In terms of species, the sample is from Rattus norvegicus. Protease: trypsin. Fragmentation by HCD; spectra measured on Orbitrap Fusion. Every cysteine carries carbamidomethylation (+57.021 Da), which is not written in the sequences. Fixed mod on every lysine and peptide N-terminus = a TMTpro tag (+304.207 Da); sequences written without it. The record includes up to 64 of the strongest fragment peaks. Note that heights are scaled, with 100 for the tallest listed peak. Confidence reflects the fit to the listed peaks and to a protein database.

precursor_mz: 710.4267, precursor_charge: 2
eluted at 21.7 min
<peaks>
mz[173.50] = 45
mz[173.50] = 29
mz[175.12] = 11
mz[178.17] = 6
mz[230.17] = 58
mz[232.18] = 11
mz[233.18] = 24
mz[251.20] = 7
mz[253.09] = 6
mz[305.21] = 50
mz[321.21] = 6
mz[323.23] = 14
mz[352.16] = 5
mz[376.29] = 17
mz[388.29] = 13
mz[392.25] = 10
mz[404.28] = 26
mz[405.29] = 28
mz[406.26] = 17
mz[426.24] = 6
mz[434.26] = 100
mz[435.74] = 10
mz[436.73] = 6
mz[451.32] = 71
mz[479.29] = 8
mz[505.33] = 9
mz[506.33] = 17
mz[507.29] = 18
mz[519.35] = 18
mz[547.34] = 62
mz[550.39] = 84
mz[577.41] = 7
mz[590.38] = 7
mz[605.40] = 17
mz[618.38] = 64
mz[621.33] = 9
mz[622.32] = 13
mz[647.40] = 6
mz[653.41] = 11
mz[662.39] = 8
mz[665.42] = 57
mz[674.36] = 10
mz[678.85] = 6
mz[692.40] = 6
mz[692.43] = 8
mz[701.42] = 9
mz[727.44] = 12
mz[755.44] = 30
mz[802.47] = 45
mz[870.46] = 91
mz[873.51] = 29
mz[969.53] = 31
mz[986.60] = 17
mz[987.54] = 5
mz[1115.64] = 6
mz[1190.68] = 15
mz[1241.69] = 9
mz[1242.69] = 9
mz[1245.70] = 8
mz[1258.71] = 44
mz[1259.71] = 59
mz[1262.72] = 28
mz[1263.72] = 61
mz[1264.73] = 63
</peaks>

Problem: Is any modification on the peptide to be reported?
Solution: Nope.

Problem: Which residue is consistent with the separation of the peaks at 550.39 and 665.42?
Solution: Delta = 115.03; match: aspartate (D) (residue mass 115.03).

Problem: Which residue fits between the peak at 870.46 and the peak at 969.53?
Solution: The gap equals 99.07 and corresponds to valine (V), which has a residue mass of 99.07.

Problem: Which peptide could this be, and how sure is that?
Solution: EIAHDVK, 99%

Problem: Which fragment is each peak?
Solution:
internal-HD	253.09
whole tag	305.21
internal-HDV	352.16
a1	406.26
b1	434.26
b5++	435.74
y1	451.32
a2	519.35
b2	547.34
y2	550.39
a3	590.38
b3	618.38
y3-H2O	647.40
y3	665.42
precursor-H2O++	701.42
a4	727.44
b4	755.44
y4	802.47
b5	870.46
y5	873.51
b6	969.53
y6	986.60